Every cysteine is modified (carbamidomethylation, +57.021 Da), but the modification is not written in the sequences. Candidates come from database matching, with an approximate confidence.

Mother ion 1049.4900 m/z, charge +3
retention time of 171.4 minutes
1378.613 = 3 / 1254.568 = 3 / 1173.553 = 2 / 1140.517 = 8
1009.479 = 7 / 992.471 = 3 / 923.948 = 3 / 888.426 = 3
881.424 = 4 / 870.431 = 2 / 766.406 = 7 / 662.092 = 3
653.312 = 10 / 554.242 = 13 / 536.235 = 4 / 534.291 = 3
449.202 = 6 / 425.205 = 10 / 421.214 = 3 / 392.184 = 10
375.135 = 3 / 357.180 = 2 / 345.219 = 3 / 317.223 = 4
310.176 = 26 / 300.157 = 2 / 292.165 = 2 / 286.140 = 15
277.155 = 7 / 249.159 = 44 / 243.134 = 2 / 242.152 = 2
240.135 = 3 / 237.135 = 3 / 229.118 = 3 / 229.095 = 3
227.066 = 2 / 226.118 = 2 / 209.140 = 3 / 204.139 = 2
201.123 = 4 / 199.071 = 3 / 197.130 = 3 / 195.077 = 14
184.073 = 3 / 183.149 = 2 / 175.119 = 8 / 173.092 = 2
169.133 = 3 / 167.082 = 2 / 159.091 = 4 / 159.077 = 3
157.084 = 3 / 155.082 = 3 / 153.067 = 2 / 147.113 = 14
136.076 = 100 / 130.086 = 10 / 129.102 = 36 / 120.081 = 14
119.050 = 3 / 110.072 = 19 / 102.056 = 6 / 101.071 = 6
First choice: YLDGLTAERTSQNSELNNMQDLVEDYK
Estimated confidence: 99%
PTMs: none; Calculated monoisotopic mass: 3145.4510 Da; Explained intensity: 73%; Cleavages seen: 13 of 26; From protein: Keratin, type II cytoskeletal 2 epidermal (KRT2, P35908); Taxon: Homo sapiens; Order taken from the database: Y1-L2, L5-N17
Peak annotations:
101.07,immonium Q
102.06,immonium E
129.10,y1-H2O+
130.09,y1-NH3+
136.08,immonium Y
147.11,y1+
155.08,int(TA-H2O)
173.09,int(TA)
201.12,int(LD-CO)
229.10,int(NN)
229.12,int(LD)
243.13,int(EL)
249.16,a2+
277.16,b2+
286.14,int(LDG)
292.17,y2-H2O+
310.18,y2+
375.14,int(MQD)
392.18,b3+
425.21,y3+
449.20,b4+
536.24,y4-H2O+
554.24,y4+
653.31,y5+
766.41,y6+
881.42,y7+
1009.48,y8+
1140.52,y9+
1254.57,y10+

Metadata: Sample: Homo sapiens. Recorded for this sample: material: peripheral blood mononuclear cells; treatment: inflammatory stimulation plus dexamethasone; extract: nuclear proteins; method: Q Exactive LC-MS/MS. Digestion protease: trypsin. Precursors were fragmented using HCD.